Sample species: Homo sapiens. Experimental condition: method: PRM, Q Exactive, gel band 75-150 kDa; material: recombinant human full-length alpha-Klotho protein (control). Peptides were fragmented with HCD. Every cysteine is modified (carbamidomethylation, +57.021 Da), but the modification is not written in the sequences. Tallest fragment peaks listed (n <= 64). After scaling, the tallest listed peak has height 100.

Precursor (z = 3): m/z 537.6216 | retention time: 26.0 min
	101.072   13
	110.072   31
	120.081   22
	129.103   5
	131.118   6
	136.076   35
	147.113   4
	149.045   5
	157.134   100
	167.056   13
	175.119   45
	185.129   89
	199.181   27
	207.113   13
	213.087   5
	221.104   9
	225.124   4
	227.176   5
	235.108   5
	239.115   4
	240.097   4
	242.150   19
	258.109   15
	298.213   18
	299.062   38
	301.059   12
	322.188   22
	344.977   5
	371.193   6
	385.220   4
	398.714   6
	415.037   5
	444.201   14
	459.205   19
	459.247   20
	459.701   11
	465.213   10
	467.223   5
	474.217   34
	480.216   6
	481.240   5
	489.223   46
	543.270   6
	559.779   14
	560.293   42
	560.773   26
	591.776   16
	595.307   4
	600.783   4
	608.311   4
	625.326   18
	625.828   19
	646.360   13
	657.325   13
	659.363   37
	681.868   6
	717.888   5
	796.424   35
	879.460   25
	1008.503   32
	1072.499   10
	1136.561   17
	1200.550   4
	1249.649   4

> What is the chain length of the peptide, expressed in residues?
Length: 13 residues.

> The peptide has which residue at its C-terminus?
Arginine (R)

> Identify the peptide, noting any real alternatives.
1. IALLQEM[+15.9949]HVTHFR [0.99]

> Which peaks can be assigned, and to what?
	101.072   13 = imm(Q)
	110.072   31 = imm(H)
	120.081   22 = imm(F)
	129.103   5 = n/a
	131.118   6 = n/a
	136.076   35 = n/a
	147.113   4 = n/a
	149.045   5 = n/a
	157.134   100 = a2
	167.056   13 = n/a
	175.119   45 = y1
	185.129   89 = b2
	199.181   27 = internal LL-CO
	207.113   13 = n/a
	213.087   5 = n/a
	221.104   9 = internal TH-H2O
	225.124   4 = n/a
	227.176   5 = internal LL
	235.108   5 = n/a
	239.115   4 = internal TH
	240.097   4 = internal QE-H2O
	242.150   19 = internal LQ
	258.109   15 = internal QE
	298.213   18 = b3
	299.062   38 = n/a
	301.059   12 = n/a
	322.188   22 = y2
	344.977   5 = n/a
	371.193   6 = internal LQE
	385.220   4 = n/a
	398.714   6 = y6²⁺
	415.037   5 = n/a
	444.201   14 = n/a
	459.205   19 = n/a
	459.247   20 = y3
	459.701   11 = n/a
	465.213   10 = n/a
	467.223   5 = n/a
	474.217   34 = n/a
	480.216   6 = n/a
	481.240   5 = n/a
	489.223   46 = n/a
	543.270   6 = y4-NH3
	559.779   14 = n/a
	560.293   42 = y4
	560.773   26 = n/a
	591.776   16 = y9-H2O²⁺
	595.307   4 = n/a
	600.783   4 = y9²⁺
	608.311   4 = n/a
	625.326   18 = y10-CH4SO²⁺
	625.828   19 = y10-CH4SO²⁺ iso1
	646.360   13 = n/a
	657.325   13 = y10²⁺
	659.363   37 = y5
	681.868   6 = n/a
	717.888   5 = n/a
	796.424   35 = y6
	879.460   25 = y7-CH4SO
	1008.503   32 = y8-CH4SO
	1072.499   10 = y8
	1136.561   17 = y9-CH4SO
	1200.550   4 = y9
	1249.649   4 = y10-CH4SO